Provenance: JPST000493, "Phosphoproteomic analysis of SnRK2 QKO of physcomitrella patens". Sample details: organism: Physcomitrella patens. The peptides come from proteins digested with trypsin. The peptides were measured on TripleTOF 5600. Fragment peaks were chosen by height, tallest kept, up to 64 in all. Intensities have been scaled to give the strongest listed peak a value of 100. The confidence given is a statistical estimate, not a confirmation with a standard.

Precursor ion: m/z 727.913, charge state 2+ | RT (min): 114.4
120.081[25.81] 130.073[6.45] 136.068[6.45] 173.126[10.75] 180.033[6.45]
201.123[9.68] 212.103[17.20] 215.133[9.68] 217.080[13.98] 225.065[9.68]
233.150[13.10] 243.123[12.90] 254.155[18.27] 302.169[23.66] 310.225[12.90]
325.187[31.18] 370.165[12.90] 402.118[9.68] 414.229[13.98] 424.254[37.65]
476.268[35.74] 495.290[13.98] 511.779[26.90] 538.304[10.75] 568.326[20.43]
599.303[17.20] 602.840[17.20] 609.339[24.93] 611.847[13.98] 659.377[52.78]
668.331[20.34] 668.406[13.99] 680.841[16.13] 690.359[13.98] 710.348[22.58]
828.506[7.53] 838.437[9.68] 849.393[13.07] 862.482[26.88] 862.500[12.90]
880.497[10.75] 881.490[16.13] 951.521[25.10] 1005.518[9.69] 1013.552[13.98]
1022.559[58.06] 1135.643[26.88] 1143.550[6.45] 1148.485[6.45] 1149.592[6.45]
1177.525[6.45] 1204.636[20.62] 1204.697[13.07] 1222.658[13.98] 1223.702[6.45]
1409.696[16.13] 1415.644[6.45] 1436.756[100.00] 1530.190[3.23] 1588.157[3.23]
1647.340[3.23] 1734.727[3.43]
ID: NPLVGGAITGAALSLT
Confidence: near certain, 99%
Formula: C64H111N17O21
Theoretical neutral mass: 1453.8140 Da
Backbone bonds with an ion: 10 of 15
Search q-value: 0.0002
Identified fragments:
* 1022.559 = b12
* 424.254 = b4
* 325.187 = b3
* 862.482 = b10-H2O
* 1135.643 = b13
* 951.521 = b11
* 609.339 = b7
* 302.169 = y3-H2O
* 212.103 = b2
* 495.290 = internal PLVGGA
* 1013.552 = y12-H2O
* 1222.658 = b14
* 233.150 = y2
* 538.304 = b6
* 880.497 = b10
* 1005.518 = b12-NH3